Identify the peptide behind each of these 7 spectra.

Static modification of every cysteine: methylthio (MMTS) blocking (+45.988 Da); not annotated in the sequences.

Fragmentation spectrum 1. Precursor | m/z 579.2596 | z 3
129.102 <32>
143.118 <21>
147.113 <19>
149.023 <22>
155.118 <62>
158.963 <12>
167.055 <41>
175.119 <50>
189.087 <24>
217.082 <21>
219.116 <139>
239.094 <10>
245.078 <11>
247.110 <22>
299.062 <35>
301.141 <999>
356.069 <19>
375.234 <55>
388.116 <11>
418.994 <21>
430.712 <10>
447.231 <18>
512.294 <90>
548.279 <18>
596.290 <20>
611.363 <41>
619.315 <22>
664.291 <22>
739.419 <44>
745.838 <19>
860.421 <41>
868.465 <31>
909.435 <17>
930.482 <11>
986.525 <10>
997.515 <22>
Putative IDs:
1. M[Oxidation]VSEEM[Oxidation]EEQVHSIR (99%)
Peaks accounted for: 219.116 a2, 512.294 y4, 375.234 y3, 175.119 y1, 739.419 y6, 611.363 y5, 868.465 y7, 247.110 b2, 997.515 y8

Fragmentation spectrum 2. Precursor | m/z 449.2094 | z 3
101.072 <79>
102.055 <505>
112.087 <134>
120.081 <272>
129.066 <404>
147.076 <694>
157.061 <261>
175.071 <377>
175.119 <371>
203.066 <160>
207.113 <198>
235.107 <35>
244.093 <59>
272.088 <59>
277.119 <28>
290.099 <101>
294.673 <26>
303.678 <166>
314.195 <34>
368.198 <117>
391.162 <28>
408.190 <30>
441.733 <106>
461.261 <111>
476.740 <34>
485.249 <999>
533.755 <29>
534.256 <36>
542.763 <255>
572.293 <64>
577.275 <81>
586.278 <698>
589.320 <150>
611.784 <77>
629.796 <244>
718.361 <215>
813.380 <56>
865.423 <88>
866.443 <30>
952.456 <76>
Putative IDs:
1. SSSDSFEQFRR (99%)
Peaks accounted for: 485.249 y7²⁺, 586.278 y9²⁺, 147.076 a2, 102.055 imm. E, 175.071 b2, 175.119 y1, 120.081 imm. F, 157.061 b2-H2O, 542.763 y8²⁺, 629.796 y10²⁺, 718.361 y5-NH3, 207.113 internal-SF-CO, 303.678 y4²⁺, 203.066 internal-SD, 589.320 y4-NH3, 112.087 imm. R-NH3, 368.198 y5²⁺, 461.261 y3-NH3, 441.733 y6²⁺, 290.099 internal-SSD, 865.423 y6-NH3, 577.275 y9-H2O²⁺, 101.072 imm. Q, 952.456 y7-NH3, 272.088 internal-SSD-H2O, 244.093 b3-H2O, 534.256 y8-H2O²⁺ 13C, 235.107 internal-SF, 476.740 y7-NH3²⁺, 314.195 y2-NH3, 533.755 y8-H2O²⁺, 277.119 internal-FE

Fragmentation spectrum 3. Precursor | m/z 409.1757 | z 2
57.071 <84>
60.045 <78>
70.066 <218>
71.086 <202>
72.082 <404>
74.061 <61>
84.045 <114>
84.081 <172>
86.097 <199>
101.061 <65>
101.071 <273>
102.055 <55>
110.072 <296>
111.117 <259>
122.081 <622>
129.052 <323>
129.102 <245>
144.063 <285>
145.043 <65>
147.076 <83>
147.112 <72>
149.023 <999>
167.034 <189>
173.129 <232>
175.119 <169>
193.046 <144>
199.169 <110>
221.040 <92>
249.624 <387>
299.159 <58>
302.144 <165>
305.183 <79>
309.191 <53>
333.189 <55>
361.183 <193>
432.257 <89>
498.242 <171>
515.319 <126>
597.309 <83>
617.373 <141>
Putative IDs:
1. CAVHGER (95%)
Peaks accounted for: 72.082 imm. V, 249.624 y4²⁺, 110.072 imm. H, 361.183 y3, 498.242 y4, 175.119 y1, 193.046 a2, 84.045 imm. E-H2O, 221.040 b2, 597.309 y5, 299.159 y5²⁺, 102.055 imm. E

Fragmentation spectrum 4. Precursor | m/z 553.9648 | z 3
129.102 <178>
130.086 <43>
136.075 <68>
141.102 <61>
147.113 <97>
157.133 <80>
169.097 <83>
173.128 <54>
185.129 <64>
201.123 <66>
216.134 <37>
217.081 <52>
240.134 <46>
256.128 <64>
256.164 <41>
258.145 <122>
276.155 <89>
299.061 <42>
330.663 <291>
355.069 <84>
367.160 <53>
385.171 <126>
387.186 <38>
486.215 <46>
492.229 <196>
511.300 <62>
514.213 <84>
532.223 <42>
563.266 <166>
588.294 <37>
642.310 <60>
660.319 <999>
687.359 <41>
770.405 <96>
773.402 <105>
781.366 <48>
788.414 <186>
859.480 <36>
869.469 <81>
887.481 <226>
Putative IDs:
1. SKVTVDTGVIPASEEK (99%)
Peaks accounted for: 660.319 y6, 330.663 y6²⁺, 887.481 b9, 492.229 y4, 788.414 b8, 129.102 y1-H2O, 563.266 y5, 385.171 internal-PASE, 258.145 y2-H2O, 773.402 y7, 147.113 y1, 770.405 b8-H2O, 276.155 y2, 514.213 internal-PASEE, 169.097 internal-PA, 869.469 b9-H2O, 201.123 internal-VT, 256.128 internal-PAS, 141.102 internal-PA-CO, 642.310 y6-H2O, 173.128 internal-VT-CO, 217.081 internal-DT, 130.086 y1-NH3, 387.186 y3-H2O, 216.134 b2

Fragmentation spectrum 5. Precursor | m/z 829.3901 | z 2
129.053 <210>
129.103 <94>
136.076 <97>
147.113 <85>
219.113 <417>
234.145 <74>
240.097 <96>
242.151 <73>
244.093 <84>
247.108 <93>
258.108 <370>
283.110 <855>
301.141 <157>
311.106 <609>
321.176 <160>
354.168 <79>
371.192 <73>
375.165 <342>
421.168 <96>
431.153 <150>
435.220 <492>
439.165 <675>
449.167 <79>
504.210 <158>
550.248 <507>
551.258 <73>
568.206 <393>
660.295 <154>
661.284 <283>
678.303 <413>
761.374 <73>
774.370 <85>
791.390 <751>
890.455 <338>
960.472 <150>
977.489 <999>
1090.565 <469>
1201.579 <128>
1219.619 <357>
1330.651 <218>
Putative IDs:
1. M[Oxidation]YQEISVLQDNSSK (99%)
Peaks accounted for: 977.489 y9, 283.110 a2, 791.390 y7, 439.165 b3, 311.106 b2, 550.248 y5, 435.220 y4, 1090.565 y10, 678.303 y6, 568.206 b4, 258.108 internal-QE, 1219.619 y11, 375.165 b3-CH4SO, 890.455 y8, 661.284 y6-NH3, 1330.651 y12-NH3, 321.176 y3, 504.210 b4-CH4SO, 660.295 y6-H2O, 960.472 y9-NH3, 136.076 imm. Y, 240.097 internal-QE-H2O, 421.168 internal-YQE, 129.103 y1-H2O, 247.108 b2-CH4SO, 147.113 y1, 774.370 y7-NH3, 244.093 internal-QD, 234.145 y2, 242.151 internal-LQ, 371.192 internal-QEI

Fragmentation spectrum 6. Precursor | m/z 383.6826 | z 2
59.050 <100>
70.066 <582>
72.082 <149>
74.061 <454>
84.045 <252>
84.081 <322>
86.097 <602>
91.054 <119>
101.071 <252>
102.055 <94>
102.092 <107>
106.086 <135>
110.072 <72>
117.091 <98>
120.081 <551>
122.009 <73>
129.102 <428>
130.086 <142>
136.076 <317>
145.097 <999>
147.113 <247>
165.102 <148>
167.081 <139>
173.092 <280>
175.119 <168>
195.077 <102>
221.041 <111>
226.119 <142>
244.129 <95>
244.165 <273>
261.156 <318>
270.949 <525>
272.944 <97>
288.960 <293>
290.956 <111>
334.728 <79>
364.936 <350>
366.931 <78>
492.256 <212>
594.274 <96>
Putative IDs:
1. TACAINK (98%)
Peaks accounted for: 145.097 a2, 86.097 imm. L/I, 74.061 a1, 129.102 y1-H2O, 84.081 imm. K-NH3, 261.156 y2, 173.092 b2, 147.113 y1, 130.086 y1-NH3, 594.274 y5, 244.129 y2-NH3

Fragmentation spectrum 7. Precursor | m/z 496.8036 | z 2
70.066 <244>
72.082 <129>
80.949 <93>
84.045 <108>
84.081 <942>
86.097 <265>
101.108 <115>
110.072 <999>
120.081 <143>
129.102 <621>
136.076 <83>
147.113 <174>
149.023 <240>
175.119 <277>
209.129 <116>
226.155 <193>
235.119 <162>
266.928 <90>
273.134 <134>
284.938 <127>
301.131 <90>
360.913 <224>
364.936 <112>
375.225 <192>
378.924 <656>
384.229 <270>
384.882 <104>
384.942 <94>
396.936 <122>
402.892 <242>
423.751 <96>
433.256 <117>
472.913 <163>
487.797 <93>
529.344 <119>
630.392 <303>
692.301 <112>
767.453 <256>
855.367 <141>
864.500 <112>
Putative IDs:
1. KPHTLLQR (99%)
Peaks accounted for: 110.072 imm. H, 84.081 imm. K-NH3, 630.392 y5, 175.119 y1, 384.229 y6²⁺, 86.097 imm. L/I, 767.453 y6, 70.066 imm. P, 226.155 b2, 375.225 y6-H2O²⁺, 235.119 internal-PH, 529.344 y4, 209.129 b2-NH3, 101.108 a1, 864.500 y7, 84.045 imm. Q-NH3, 423.751 y7-H2O²⁺, 487.797 parent-H2O²⁺

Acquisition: Biological source: Homo sapiens. Experimental condition: material: nuclear extract of leukemia cells; extract: BRD4 immunopurification, on-bead digest. The proteins had been digested by trypsin. MS instrument: Q Exactive | fragmentation: HCD.